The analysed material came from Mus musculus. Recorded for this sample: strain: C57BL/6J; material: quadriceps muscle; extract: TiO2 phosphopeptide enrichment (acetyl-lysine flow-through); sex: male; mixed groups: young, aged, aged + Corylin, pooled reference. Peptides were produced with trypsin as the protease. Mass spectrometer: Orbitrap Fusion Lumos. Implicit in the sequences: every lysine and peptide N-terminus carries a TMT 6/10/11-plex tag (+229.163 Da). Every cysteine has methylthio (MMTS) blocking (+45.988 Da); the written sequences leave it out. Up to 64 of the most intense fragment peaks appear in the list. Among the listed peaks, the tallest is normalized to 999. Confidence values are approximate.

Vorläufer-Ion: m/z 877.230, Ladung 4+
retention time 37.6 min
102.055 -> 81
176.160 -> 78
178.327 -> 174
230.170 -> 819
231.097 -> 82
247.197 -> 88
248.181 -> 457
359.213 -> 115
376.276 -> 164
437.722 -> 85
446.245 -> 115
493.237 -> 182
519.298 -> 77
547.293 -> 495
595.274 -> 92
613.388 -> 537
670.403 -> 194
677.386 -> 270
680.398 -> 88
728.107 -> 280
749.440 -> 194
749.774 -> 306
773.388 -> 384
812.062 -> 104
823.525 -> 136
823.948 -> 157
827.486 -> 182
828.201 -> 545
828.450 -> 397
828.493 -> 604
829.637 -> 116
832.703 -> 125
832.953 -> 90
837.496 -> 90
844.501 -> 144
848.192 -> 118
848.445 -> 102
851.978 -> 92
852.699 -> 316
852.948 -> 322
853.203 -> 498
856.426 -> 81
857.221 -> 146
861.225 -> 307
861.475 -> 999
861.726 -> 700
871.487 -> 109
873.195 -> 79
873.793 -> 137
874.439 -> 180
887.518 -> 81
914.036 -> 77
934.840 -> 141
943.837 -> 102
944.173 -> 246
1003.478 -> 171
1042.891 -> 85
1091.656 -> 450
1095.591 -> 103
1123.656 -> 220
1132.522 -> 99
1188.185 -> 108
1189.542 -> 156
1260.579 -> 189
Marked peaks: 376.276 = y1 | 677.386 = y4 | 887.518 = y6 | 1123.656 = y14^2 | 749.440 = y14^3 | 359.213 = b1 | 446.245 = b2 | 547.293 = b3 | 773.388 = b5 | 874.439 = b6 | 1003.478 = b7 | 1132.522 = b8 | 1189.542 = b9 | 1260.579 = b10 | 873.793 = b18^3 | 943.837 = b20^3 | 613.388 = y4-CH4SO | 823.525 = y6-CH4SO | 1091.656 = y14-CH4SO^2 | 856.426 = b6-H2O | 519.298 = a3 | 861.225 = prec-CH4SO^4 | 102.055 = E immonium | 230.170 = whole tag | 749.774 = y14^3 M+1 | 861.475 = prec-CH4SO^4 M+1 | 861.726 = prec-CH4SO^4 M+2 | 944.173 = b20^3 M+1
Potential peptides:
  ESTPETEEGAPTTSEEKKPIPGM(ox)K: 0.90
Modified residues: oxidation on M23; Monoisotopic mass: 3504.8681 Da; Share of listed intensity explained: 54%; Bond coverage: 12 of 23; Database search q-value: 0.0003; Protein match: Small muscular protein (Smpx, Q9DC77); Residues: 35-58; Taxon: Mus musculus; Precursor neutral mass: 3504.891 Da; Residues whose order the peaks leave open: P4-E5, P11-K18, P19-I20, P21-M23